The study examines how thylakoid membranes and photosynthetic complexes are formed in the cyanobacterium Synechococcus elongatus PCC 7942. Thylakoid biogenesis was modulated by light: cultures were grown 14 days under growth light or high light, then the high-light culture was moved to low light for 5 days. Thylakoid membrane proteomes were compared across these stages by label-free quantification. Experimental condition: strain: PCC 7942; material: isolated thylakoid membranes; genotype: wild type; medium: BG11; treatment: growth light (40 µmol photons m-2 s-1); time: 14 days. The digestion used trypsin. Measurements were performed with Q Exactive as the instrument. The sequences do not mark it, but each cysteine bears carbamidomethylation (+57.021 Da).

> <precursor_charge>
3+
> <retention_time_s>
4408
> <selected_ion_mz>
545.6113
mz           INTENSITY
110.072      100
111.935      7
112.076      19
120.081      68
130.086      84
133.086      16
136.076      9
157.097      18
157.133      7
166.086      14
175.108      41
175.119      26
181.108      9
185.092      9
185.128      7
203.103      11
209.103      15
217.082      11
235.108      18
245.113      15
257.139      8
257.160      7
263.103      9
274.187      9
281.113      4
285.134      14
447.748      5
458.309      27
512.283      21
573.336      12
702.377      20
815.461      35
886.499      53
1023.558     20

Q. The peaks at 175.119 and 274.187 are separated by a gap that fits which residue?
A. The separation is 99.068, consistent with valine (V) at residue mass 99.068.

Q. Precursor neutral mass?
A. Take the m/z, subtract 1.00728, multiply what remains by 3, and you get 1633.812 Da.

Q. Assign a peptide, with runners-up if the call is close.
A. TTDFFHALEDALVR - 99%

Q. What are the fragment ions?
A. 110.072 = immonium H; 120.081 = immonium F; 886.499 = y8; 175.108 = a2; 815.461 = y7; 458.309 = y4; 175.119 = y1; 512.283 = y9^2+; 702.377 = y6; 1023.558 = y9; 235.108 = int(DF-28); 209.103 = int(HA); 285.134 = int(FH); 573.336 = y5; 203.103 = b2; 217.082 = int(TD); 185.092 = b2-18; 274.187 = y2; 181.108 = int(HA-28); 263.103 = int(DF); 257.139 = int(FH-28); 185.128 = int(AL); 157.133 = int(AL-28); 257.160 = y2-17

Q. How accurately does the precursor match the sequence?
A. The computed m/z is 545.6106; the error is therefore +1.3 ppm.

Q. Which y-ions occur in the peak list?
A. y1, y2, y4, y5, y6, y7, y8 and y9.

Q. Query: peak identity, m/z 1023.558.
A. Peak m/z 1023.558 -> y9: the last 9 residues (HALEDALVR), charge 1+.